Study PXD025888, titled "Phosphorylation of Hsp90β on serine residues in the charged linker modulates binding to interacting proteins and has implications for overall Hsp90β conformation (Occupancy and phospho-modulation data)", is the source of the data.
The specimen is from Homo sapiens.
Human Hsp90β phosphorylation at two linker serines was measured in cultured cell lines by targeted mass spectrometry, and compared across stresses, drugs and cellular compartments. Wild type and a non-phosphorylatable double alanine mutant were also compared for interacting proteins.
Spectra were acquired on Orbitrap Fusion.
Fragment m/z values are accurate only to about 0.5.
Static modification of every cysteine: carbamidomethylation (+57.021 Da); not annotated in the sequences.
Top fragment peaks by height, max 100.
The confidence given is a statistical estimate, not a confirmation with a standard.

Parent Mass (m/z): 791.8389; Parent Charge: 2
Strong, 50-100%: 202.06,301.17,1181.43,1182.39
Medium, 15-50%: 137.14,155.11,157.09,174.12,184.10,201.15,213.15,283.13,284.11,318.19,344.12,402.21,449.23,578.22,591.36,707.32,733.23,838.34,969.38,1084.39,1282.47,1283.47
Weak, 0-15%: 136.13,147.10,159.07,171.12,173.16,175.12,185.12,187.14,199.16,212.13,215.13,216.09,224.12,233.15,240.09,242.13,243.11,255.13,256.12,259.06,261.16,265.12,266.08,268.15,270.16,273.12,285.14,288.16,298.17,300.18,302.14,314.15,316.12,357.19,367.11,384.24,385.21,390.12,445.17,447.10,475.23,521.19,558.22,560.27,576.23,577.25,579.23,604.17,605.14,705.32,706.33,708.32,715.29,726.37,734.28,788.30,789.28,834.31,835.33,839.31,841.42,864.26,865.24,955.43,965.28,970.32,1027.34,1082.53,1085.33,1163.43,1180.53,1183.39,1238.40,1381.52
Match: NSVTPDMMEEMYK(+8)
Match confidence: 0.99
Modifications: a heavy SILAC label on K13 | Precursor error: +1.8 ppm | Share of listed intensity explained: 55% | Backbone bonds with an ion: 11 of 12 | Protein: Large ribosomal subunit protein uL18 (RPL5, P46777) | Location: 229-241 | Measured neutral mass: 1581.663 Da | Stretches of unproven order: N1-S2
Ions assigned: [(1181.43, "y9"), (1182.39, "y9 M+1"), (301.17, "b3"), (202.06, "b2"), (283.13, "b3-18"), (1282.47, "y10"), (174.12, "a2"), (1283.47, "y10 M+1"), (969.38, "y7"), (591.36, "y9^2+"), (1084.39, "y8"), (402.21, "b4"), (578.22, "y4"), (137.14, "y1-18"), (184.10, "b2-18"), (318.19, "y2"), (707.32, "y5"), (155.11, "y1"), (838.34, "y6"), (449.23, "y3"), (385.21, "b4-17"), (136.13, "imm Y"), (970.32, "y7 M+1"), (384.24, "b4-18"), (1085.33, "y8 M+1"), (273.12, "a3"), (1381.52, "y11"), (560.27, "y4-18"), (300.18, "y2-18"), (579.23, "y4 M+1"), (708.32, "y5 M+1"), (839.31, "y6 M+1"), (1163.43, "y9-18")]